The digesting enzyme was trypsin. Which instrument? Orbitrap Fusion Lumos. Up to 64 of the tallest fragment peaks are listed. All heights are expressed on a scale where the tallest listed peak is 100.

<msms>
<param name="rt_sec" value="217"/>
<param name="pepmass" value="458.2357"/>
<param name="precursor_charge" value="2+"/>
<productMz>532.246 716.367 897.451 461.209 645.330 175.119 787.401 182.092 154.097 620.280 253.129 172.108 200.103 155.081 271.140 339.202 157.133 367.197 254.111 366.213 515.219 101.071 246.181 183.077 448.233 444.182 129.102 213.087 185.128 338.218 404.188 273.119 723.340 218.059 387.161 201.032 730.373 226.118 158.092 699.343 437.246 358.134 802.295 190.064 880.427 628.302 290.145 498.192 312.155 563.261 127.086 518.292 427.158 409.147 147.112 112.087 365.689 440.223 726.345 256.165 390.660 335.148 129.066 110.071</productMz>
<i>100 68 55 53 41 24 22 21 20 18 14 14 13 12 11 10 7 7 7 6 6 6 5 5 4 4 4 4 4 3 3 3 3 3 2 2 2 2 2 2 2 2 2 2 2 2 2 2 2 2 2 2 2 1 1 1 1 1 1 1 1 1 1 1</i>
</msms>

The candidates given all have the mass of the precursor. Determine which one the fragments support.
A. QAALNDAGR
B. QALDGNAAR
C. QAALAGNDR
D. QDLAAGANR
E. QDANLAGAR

C, i.e. QAALAGNDR. Count of matched b and y ions: 7 for A, 4 for B, 10 for C, 2 for D and 2 for E.

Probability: 99%
Identified fragments: 101.071 a_1, 112.087 immonium R-NH3, 129.066 int AG, 157.133 int AL-CO, 158.092 y_1-NH3, 172.108 a_2, 175.119 y_1, 182.092 b_2-H2O, 183.077 b_2-NH3, 185.128 int AL, 200.103 b_2, 253.129 b_3-H2O, 254.111 b_3-NH3, 256.165 int AAL, 271.140 b_3, 273.119 y_2-NH3, 290.145 y_2, 358.134 int AGND, 366.213 b_4-H2O, 367.197 b_4-NH3, 387.161 y_3-NH3, 404.188 y_3, 437.246 b_5-H2O, 444.182 y_4-NH3, 461.209 y_4, 515.219 y_5-NH3, 532.246 y_5, 628.302 y_6-NH3, 645.330 y_6, 699.343 y_7-NH3, 716.367 y_7, 723.340 b_8-H2O, 787.401 y_8